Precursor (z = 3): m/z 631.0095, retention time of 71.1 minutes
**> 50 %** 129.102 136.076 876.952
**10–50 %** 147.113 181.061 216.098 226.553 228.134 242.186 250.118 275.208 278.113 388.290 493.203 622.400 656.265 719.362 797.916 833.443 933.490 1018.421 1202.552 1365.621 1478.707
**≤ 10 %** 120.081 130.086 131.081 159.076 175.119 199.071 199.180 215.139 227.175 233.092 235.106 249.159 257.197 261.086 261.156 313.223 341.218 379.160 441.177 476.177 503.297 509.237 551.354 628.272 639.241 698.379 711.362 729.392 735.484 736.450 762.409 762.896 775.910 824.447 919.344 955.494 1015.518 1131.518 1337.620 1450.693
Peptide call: GGLILTNDEEIYKAINK, probability 0.45; else GGLILTNDEELYKAINK, probability 0.45
Leucine and isoleucine cannot be told apart here.
Ions assigned, assuming the first: y1-H2O (129.102), y1-NH3 (130.086), y2(2+) (131.081), Y immonium (136.076), y1 (147.113), b3 (228.134), y2 (261.156), a4 (313.223), b4 (341.218), y12(2+) (719.362), y13(2+) (775.910)

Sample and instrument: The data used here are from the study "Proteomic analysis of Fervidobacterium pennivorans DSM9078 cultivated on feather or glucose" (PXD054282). Species of origin: Fervidobacterium pennivorans DSM 9078. Protease for the digest: trypsin. Spectra from Orbitrap Exploris 480.